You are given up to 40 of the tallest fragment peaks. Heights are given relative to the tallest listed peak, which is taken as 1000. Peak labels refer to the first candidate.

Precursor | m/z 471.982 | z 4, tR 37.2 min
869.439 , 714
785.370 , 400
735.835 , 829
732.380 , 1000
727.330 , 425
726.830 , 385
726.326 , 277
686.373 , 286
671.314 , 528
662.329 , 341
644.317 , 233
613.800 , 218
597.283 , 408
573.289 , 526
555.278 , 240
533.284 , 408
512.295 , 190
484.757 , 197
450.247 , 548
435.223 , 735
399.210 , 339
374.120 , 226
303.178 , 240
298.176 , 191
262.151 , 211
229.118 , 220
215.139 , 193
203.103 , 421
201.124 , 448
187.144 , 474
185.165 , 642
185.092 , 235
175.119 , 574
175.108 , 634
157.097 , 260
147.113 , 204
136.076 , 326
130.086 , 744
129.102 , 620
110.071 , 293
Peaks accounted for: 110.071 (imm H) | 136.076 (imm Y) | 175.108 (a2+) | 175.119 (y1+) | 185.092 (b2-H2O+) | 187.144 (TI-CO internal) | 201.124 (VE-CO internal) | 203.103 (b2+) | 215.139 (TI internal) | 229.118 (VE internal) | 262.151 (y2+) | 298.176 (b3-H2O+) | 374.120 (EDE internal) | 399.210 (y3+) | 435.223 (y7++) | 484.757 (y8++) | 512.295 (y4+) | 613.800 (y10++) | 671.314 (y11++) | 726.830 (y12-H2O++) | 727.330 (y12-H2O++ 13C) | 732.380 (y6+) | 735.835 (y12++) | 785.370 (y13++) | 869.439 (y7+)
Leading candidate: TTIVEDEEVHGYIHSR, probability 99%
Modified residues: none
Elemental formula: C81H125N23O29
Intensity explained: 64%
Bonds covered: 12 of 15
Protein's organism: Sulfurospirillum multivorans

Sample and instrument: The study's record names Sulfurospirillum multivorans and Sulfurospirillum cavolei NBRC 109482. Sample conditions: material: cells; extract: crude extract, short SDS gel cleanup. Protein digestion was performed with trypsin. Fragmentation was carried out by HCD, with Orbitrap Fusion as the instrument.